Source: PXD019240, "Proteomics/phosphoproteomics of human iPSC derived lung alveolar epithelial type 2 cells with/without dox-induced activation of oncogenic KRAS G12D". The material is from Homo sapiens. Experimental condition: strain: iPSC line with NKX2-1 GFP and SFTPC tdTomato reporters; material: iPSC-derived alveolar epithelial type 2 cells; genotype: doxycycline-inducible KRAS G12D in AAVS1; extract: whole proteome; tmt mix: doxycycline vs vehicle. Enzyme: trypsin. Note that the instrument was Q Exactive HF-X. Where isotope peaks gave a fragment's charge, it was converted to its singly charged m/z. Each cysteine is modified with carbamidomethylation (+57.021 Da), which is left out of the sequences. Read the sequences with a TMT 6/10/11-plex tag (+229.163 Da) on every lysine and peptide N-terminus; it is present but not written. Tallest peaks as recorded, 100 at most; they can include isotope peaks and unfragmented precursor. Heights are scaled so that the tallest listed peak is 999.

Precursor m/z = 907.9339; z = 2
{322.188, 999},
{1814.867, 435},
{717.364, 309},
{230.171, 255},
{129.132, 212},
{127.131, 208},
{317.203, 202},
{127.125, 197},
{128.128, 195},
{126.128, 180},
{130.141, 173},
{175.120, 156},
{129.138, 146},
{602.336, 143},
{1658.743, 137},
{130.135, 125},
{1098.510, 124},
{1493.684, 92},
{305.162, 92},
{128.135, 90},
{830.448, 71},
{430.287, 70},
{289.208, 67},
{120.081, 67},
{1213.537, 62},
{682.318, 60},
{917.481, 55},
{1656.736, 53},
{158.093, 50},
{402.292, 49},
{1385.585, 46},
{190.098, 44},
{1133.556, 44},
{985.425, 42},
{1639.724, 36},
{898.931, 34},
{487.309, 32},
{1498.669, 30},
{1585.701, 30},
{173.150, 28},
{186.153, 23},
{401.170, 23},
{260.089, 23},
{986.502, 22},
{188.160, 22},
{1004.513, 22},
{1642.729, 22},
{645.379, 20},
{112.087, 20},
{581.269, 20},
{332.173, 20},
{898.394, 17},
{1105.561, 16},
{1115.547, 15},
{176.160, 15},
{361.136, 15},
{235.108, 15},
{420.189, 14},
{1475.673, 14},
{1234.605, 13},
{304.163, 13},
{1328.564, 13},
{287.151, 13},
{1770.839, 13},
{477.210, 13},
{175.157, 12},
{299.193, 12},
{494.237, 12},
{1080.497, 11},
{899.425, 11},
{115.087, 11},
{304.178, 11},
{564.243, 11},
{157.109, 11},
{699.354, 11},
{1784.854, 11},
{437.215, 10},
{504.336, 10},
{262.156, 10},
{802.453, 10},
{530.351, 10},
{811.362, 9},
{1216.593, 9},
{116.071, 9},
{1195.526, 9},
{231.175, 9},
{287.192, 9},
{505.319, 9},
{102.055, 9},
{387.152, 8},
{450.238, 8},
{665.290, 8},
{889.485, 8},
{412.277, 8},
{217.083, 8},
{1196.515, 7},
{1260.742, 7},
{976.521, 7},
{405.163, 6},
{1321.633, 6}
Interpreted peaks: 175.120: y1+ +R, 322.188: y2+ +F, 437.215: y3+ +D, 494.237: y4+ +G, 581.269: y5+ +S, 682.318: y6+ +T, 811.362: y7+ +E, 898.394: y8+ +S, 985.425: y9+ +S, 1098.510: y10+ +I, 1213.537: y11+ +D, 1328.564: y12+ +D, 1385.585: y13+ +G, 1498.669: y14+ +L, 317.203: b1+ +S, 430.287: b2+ +L, 487.309: b3+ +G, 602.336: b4+ +D, 717.364: b5+ +D, 830.448: b6+ +I, 917.481: b7+ +S, 1004.513: b8+ +S, 1133.556: b9+ +E, 1234.605: b10+ +T, 1321.633: b11+ +S, 1493.684: b13+ +GD, 157.109: y1-H2O+, 158.093: y1-NH3+, 304.178: y2-H2O+, 305.162: y2-NH3+, 420.189: y3-NH3+, 477.210: y4-NH3+, 564.243: y5-NH3+, 665.290: y6-NH3+, 1080.497: y10-H2O+, 1195.526: y11-H2O+, 412.277: b2-H2O+, 699.354: b5-H2O+, 986.502: b8-H2O+, 1115.547: b9-H2O+, 1216.593: b10-H2O+, 1475.673: b13-H2O+, 289.208: a1+, 402.292: a2+, 802.453: a6+, 889.485: a7+, 976.521: a8+, 1105.561: a9+, 898.931: prec-H2O++, 1814.867: prec+, 217.083: int. SE, 260.089: int. SGD, 361.136: int. TSGD, 401.170: int. LGDD, 405.163: int. SSET, 102.055: imm E, 112.087: imm R-NH3, 120.081: imm F, 230.171: intact tag, 126.128: tag reporter, 127.125: tag reporter, 127.131: tag reporter, 128.128: tag reporter, 128.135: tag reporter, 129.132: tag reporter, 129.138: tag reporter, 130.135: tag reporter, 130.141: tag reporter, 231.175: intact tag M+1
Best candidate: SLGDDISSETSGDFR (very high)
PTMs: only the fixed ones | Molecular formula: C72[13C]4H120N19[15N]O31 | Monoisotopic mass: 1813.8533 Da | Precursor mass error: -0.0 ppm | Explained intensity: 90% | Bond coverage: 14 of 14 | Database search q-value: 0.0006 | Species: Homo sapiens | Neutral mass: 1813.853 Da | Order not fixed by the main ion series: none